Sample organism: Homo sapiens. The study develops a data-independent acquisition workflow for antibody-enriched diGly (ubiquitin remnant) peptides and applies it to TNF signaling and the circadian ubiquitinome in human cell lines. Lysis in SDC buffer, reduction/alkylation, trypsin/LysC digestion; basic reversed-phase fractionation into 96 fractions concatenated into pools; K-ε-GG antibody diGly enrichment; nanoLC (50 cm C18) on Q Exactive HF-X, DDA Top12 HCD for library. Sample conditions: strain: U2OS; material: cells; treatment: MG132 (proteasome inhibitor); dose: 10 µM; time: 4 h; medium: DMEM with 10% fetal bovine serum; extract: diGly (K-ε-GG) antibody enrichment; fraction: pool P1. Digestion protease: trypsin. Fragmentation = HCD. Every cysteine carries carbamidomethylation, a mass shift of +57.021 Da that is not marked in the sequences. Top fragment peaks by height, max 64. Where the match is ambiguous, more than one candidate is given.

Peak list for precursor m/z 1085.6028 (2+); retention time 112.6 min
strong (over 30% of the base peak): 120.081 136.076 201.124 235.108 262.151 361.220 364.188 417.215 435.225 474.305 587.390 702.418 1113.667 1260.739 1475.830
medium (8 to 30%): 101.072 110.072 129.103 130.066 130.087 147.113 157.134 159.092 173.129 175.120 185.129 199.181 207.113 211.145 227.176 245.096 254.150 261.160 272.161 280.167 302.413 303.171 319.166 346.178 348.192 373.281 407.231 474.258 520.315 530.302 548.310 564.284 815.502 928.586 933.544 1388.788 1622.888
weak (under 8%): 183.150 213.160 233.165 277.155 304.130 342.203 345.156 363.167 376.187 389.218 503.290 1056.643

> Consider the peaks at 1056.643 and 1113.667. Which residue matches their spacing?
With a residue mass of 57.021, glycine (G) matches the gap of 57.024.

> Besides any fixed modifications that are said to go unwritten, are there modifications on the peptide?
No modification to report.

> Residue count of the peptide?
The peptide is 19 residues long.

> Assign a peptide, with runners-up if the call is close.
SLYAIFSQFGQILDILVSR
How sure: 99%

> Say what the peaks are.
| m/z | ion |
|---|---|
| 101.072 | immonium Q |
| 120.081 | immonium F |
| 136.076 | immonium Y |
| 157.134 | int AI-CO |
| 173.129 | a2+ |
| 175.120 | y1+ |
| 185.129 | int AI |
| 199.181 | int IL-CO |
| 201.124 | b2+ |
| 207.113 | int YA-CO |
| 213.160 | int LV |
| 227.176 | int IL |
| 233.165 | int IF-CO |
| 235.108 | int YA |
| 261.160 | int IF |
| 262.151 | y2+ |
| 277.155 | int LY |
| 342.203 | int ILD |
| 345.156 | int FSQ-H2O |
| 346.178 | b3-H2O+ |
| 348.192 | int LYA |
| 361.220 | y3+ |
| 363.167 | int FSQ |
| 364.188 | b3+ |
| 407.231 | a4+ |
| 417.215 | b4-H2O+ |
| 435.225 | b4+ |
| 474.305 | y4+ |
| 520.315 | y9-NH3++ |
| 530.302 | b5-H2O+ |
| 548.310 | b5+ |
| 587.390 | y5+ |
| 702.418 | y6+ |
| 815.502 | y7+ |
| 928.586 | y8+ |
| 1056.643 | y9+ |
| 1113.667 | y10+ |
| 1260.739 | y11+ |
| 1388.788 | y12+ |
| 1475.830 | y13+ |
| 1622.888 | y14+ |

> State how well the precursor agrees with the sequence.
theoretical_mz=1085.5990; error=+3.5 ppm.

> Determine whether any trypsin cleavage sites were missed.
There are none.

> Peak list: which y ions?
y1, y2, y3, y4, y5, y6, y7, y8, y9, y10, y11, y12, y13 and y14.

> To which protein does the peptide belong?
U1 small nuclear ribonucleoprotein A (SNRPA, P09012), residues 29 to 47.